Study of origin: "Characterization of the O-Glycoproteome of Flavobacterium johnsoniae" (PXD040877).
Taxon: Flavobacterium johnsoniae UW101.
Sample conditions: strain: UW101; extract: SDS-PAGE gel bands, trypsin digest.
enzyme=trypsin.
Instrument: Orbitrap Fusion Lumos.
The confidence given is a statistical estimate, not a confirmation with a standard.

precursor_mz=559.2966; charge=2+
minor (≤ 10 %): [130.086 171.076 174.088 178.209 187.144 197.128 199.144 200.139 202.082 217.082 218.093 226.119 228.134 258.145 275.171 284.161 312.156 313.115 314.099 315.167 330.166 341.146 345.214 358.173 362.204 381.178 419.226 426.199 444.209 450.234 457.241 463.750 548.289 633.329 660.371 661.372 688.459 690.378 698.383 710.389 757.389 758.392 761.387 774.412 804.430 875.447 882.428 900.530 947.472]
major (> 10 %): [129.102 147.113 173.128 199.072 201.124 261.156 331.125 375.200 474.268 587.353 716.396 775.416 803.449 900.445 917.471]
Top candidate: SLNSEIVNNK
Probability correct: 99%
Mods: none
Formula: C46H80N14O18
Calculated mass: 1116.5775 Da
Bond coverage: 8 of 9
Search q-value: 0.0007
Taxon: Flavobacterium johnsoniae
Neutral mass: 1116.579 Da
Residues the ladder does not order: S1-L2
Peak labels: y1 +K 147.113, y2 +N 261.156, y3 +N 375.200, y4 +V 474.268, y5 +I 587.353, y6 +E 716.396, y8 +NS 917.471, b2 +SL 201.124, b3 +N 315.167, y1-H2O 129.102, y1-NH3 130.086, y3-NH3 358.173, y4-NH3 457.241, y6-H2O 698.383, y8-NH3 900.445, y8-H2O(2+) 450.234, a2 173.128, internal NS-CO 174.088, internal SE-H2O 199.072, internal LN-CO 200.139, internal NS 202.082, internal SE 217.082, internal LN 228.134, internal SEI-H2O 312.156, internal NSE-H2O 313.115, internal SEI 330.166, internal NSE 331.125, internal LNSE 444.209